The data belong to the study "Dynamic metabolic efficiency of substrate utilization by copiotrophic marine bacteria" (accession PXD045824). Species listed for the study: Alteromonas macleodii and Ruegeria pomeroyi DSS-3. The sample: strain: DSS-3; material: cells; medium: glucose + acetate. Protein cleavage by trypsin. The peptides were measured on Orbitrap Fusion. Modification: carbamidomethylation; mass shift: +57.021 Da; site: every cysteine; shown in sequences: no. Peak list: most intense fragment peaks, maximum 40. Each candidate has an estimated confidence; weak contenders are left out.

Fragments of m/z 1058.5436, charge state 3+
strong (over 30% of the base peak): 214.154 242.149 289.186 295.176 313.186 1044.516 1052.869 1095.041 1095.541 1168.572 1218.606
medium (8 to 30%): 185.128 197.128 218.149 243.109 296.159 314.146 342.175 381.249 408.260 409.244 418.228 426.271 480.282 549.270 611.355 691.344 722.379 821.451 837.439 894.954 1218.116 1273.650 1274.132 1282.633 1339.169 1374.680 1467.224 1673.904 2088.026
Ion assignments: y2 +AK (218.15), y3 +A (289.19), y4 +E (418.23), y5 +M (549.27), y7 +AA (691.34), y16 (1673.90), y16 2+ (837.44), y17 2+ +D (894.95), y20 +PSD (2088.03), y20 2+ (1044.52), y21 2+ +T (1095.04), y22 2+ +F (1168.57), y23 2+ +V (1218.12), y25 2+ +NQ (1339.17), y26 2+ +A (1374.68), b2 +QI (242.15), b3 +A (313.19), b4 +L (426.27), b6 +AN (611.36), b3-H2O (295.18), b3-NH3 (296.16), b4-H2O (408.26), b4-NH3 (409.24), b5-NH3 (480.28), b7-NH3 (722.38), b8-NH3 (821.45), a2 (214.15), precursor-NH3 3+ (1052.87), int(IA) (185.13), int(NQ) (243.11), int(ANQ) (314.15), int(NQV) (342.18), y21 2+ isotope (1095.54)
Suggested sequence: QIALANQVFTPSDDAVTEAREILAAMEAAK
Probability correct: 0.99
Modifications: none; Chemical formula: C137H225N37O47S; Calculated monoisotopic mass: 3172.6074 Da; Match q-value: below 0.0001; Protein's organism: Ruegeria pomeroyi; Observed mass: 3172.609 Da; Order not shown by the fragments: Q1-I2, P11-D13, A15-L23, A29-K30